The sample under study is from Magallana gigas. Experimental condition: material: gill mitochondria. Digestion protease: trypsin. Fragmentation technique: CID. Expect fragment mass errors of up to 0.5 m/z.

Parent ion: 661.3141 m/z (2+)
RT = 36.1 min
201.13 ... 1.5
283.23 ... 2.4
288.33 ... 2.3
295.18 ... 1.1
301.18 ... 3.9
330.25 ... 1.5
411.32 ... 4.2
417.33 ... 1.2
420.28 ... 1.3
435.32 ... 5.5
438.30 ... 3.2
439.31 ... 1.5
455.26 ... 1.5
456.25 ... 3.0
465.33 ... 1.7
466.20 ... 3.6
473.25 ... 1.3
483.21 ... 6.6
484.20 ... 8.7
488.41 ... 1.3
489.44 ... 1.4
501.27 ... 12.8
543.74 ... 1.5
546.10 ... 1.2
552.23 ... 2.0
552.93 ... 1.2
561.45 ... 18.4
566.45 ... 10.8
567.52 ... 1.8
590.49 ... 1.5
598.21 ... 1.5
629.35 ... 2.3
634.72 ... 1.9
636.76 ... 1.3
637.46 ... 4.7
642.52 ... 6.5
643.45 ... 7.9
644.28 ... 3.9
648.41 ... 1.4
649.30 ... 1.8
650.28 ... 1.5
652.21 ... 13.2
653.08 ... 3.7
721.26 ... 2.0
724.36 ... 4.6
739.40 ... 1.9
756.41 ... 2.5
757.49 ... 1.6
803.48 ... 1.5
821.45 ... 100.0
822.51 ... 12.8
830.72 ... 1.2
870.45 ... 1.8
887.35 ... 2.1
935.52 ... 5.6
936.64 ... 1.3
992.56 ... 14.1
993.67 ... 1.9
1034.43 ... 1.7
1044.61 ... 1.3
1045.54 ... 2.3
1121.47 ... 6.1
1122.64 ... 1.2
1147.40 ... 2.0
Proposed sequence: SIEGNPSAMM[+15.9949]IR (almost certain, 98%)
Modifications: oxidation on M10
Mass error: -2.2 ppm
Bonds covered: 9 of 11
Measured neutral mass: 1320.614 Da
Residues the ladder does not order: S1-I2, I11-R12
Annotation:
288.33 → y2
411.32 → y7 2+
435.32 → y3
483.21 → b5-H2O
484.20 → b5-NH3
501.27 → b5
561.45 → y10 2+
566.45 → y4
567.52 → y4 13C
637.46 → y5
652.21 → parent-H2O 2+
724.36 → y6
756.41 → b8
821.45 → y7
822.51 → y7 13C
887.35 → b9
935.52 → y8
936.64 → y8 13C
992.56 → y9
993.67 → y9 13C
1121.47 → y10
1122.64 → y10 13C